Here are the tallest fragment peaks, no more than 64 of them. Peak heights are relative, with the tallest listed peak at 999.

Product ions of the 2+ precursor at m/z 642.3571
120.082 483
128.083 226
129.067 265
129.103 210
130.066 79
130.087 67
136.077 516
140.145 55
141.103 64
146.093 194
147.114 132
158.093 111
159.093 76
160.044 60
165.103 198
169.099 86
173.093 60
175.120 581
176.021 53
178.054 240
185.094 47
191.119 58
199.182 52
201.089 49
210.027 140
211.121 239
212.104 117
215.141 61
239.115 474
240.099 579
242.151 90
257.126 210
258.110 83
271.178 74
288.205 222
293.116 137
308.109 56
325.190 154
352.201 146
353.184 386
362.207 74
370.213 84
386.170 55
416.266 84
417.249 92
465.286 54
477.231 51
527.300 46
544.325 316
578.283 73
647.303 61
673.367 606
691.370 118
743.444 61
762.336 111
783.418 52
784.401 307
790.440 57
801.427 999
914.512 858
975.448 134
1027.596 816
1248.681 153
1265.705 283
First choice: QQLLQEQQLR [firm, 99%]
PTMs: none
Theoretical neutral mass: 1282.6993 Da
Explained intensity: 57%
Cleavages seen: 8 of 9
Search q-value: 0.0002
Protein match: Mitogen-activated protein kinase kinase kinase kinase 4 (MAP4K4, O95819)
Location: 373-382
Neutral mass: 1282.700 Da
Order not shown by the fragments: none
Fragment annotation: 175.120 y1 | 288.205 y2 | 416.266 y3 | 544.325 y4 | 673.367 y5 | 801.427 y6 | 914.512 y7 | 1027.596 y8 | 257.126 b2 | 370.213 b3 | 158.093 y1-NH3 | 271.178 y2-NH3 | 527.300 y4-NH3 | 783.418 y6-H2O | 784.401 y6-NH3 | 239.115 b2-H2O | 240.099 b2-NH3 | 352.201 b3-H2O | 353.184 b3-NH3 | 465.286 b4-H2O | 242.151 internal QL | 258.110 internal QE | 386.170 internal QEQ

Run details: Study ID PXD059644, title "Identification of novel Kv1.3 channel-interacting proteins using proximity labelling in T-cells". The material is from Homo sapiens. Sample details: strain: Jurkat clone E6-1; material: cells; medium: RPMI-1640 with 10% FBS. Proteins were cut into peptides with trypsin. For these measurements the instrument was Q Exactive. Where isotope peaks gave a fragment's charge, it was converted to its singly charged m/z.